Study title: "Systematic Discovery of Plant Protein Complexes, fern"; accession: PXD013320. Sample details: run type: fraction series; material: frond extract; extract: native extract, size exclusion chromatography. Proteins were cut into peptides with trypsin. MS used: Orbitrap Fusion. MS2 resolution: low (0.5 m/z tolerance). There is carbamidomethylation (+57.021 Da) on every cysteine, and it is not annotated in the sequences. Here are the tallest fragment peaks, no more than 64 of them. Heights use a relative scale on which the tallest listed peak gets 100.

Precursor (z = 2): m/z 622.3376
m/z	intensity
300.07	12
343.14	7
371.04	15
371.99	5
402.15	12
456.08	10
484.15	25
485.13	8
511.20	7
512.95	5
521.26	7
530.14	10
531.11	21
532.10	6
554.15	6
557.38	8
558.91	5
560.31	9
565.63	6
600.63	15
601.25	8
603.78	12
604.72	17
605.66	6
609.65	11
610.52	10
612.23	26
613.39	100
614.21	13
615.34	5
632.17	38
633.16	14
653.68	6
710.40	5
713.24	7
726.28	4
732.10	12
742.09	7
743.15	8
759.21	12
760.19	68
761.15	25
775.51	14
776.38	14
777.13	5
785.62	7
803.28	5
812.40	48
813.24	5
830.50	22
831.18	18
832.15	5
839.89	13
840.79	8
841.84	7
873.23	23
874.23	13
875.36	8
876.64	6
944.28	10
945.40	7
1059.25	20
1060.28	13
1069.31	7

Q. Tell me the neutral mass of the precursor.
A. 1242.661 Da, which is the difference m/z − 1.00728 multiplied by 2.

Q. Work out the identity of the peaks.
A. {"402.15": "y3", "531.11": "y4", "632.17": "y5", "760.19": "y6", "873.23": "y7", "944.28": "y8", "1059.25": "y9", "530.14": "y9++", "565.63": "y10++", "300.07": "b3", "371.04": "b4", "484.15": "b5", "612.23": "b6", "713.24": "b7", "1069.31": "b10", "743.15": "y6-NH3", "343.14": "a4", "613.39": "precursor-H2O++", "371.99": "b4 isotope", "485.13": "b5 isotope", "532.10": "y4 isotope", "633.16": "y5 isotope", "761.15": "y6 isotope", "874.23": "y7 isotope", "945.40": "y8 isotope", "1060.28": "y9 isotope"}

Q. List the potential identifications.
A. IADALQTENLR
Estimated probability: 0.99

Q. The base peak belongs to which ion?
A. The peak at m/z 613.39 comes from precursor-H2O++, that is, the whole peptide after loss of water.

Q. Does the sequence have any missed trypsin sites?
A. No missed cleavages.

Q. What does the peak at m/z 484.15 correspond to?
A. Ion b5 is the peak at m/z 484.15: the first 5 residues (IADAL), charge 1+.